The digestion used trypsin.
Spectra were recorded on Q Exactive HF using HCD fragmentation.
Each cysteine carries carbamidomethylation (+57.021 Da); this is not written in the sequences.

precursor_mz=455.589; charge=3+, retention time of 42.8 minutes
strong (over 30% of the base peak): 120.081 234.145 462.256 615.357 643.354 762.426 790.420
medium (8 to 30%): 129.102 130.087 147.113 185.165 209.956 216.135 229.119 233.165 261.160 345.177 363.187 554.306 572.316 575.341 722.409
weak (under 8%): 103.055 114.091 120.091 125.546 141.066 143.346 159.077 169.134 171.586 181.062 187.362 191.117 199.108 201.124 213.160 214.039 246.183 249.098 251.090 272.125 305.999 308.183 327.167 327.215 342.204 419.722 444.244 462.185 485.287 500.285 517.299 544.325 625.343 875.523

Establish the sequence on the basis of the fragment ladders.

The precursor appears at m/z 455.589 with charge 3+; its neutral mass is 1363.745 Da.

Start at 19.018 (water plus a proton) and follow the y series from the C-terminus:
y1 147.113: +128.095 = K
y2 234.145: +87.032 = S
y3 363.187: +129.042 = E
y4 462.256: +99.069 = V
y5 575.341: +113.085 = L/I
y6 722.409: +147.068 = F
Going from the last y ion to the whole peptide (MH+): 642.34 = a gap (residues unknown)

b series from the N-terminal end, starting value H+ (1.007):
b? 327.215: +326.208 = a gap (residues unknown)
b? 485.287: +158.072 = a gap that may be A + S, or G + T (this step gives no order)
b? 572.316: +87.029 = S
b? 643.354: +71.038 = A
b? 790.420: +147.066 = F

So far the sequence reads (326.208 Da)(158.072 Da)SAFLVESK, with masses in place of the unread parts. Leu and Ile weigh the same, so both are written L.

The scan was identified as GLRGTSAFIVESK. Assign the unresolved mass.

The gap of 326.208 is GLR, calculated 326.207.
The gap of 158.072 is GT, calculated 158.069.
The whole peptide comes to 1363.746 Da, against 1363.745 measured.

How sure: almost certain
Peak assignments:
* 120.081 = Imm-F
* 129.102 = y1-H2O
* 130.087 = y1-NH3
* 141.066 = internal-GT-H2O
* 147.113 = y1
* 159.077 = internal-GT
* 185.165 = internal-IV-CO
* 201.124 = internal-VE-CO
* 213.160 = internal-IV
* 216.135 = y2-H2O
* 229.119 = internal-VE
* 233.165 = internal-FI-CO
* 234.145 = y2
* 261.160 = internal-FI
* 327.215 = b3
* 342.204 = internal-IVE
* 345.177 = y3-H2O
* 363.187 = y3
* 444.244 = y4-H2O
* 462.256 = y4
* 485.287 = b5
* 544.325 = a6
* 554.306 = b6-H2O
* 572.316 = b6
* 575.341 = y5
* 615.357 = a7
* 625.343 = b7-H2O
* 643.354 = b7
* 722.409 = y6
* 762.426 = a8
* 790.420 = b8